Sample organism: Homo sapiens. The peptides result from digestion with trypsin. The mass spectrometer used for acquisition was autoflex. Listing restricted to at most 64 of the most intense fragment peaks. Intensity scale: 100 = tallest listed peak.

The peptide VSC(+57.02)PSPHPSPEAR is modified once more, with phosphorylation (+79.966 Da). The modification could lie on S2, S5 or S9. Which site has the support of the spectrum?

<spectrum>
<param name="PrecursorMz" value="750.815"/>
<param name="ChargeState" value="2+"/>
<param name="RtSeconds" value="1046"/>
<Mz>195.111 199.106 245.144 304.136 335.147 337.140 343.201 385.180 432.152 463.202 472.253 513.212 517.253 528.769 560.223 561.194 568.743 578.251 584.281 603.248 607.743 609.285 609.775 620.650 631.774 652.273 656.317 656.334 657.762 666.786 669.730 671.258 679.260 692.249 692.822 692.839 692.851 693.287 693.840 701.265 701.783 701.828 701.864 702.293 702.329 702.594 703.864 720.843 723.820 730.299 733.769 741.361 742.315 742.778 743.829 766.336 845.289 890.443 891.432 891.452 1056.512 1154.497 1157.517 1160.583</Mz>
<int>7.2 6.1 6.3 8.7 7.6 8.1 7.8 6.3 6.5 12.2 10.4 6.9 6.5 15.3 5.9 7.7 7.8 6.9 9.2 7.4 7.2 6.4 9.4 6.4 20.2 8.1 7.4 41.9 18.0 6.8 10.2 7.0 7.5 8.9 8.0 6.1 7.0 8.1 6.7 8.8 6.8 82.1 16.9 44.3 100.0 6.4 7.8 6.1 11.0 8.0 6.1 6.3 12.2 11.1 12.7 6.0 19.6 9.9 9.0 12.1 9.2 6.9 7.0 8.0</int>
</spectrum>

The modification is assigned to S5: VSC(+57.02)PS(+79.97)PHPSPEAR. The ion evidence from y11++ at 657.762 and y10 at 1154.497 matches a modified S5 and not a modification on S2. Supporting ion data: y6 at 656.334, b7 at 845.289 and y8 at 890.443. Fit: S5, not S9.

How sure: confident
Peak labels: y4 (472.253), y6 (656.334), y8 (890.443), y10 (1154.497), y11++ (657.762), b7 (845.289), y10-H3PO4 (1056.512), y10-H3PO4++ (528.769), y10-H2O++ (568.743), b5-H3PO4 (513.212), b11-H3PO4 (1157.517), parent-H3PO4++ (701.828), parent-NH3++ (742.315), parent-H3PO4++ iso1 (702.329)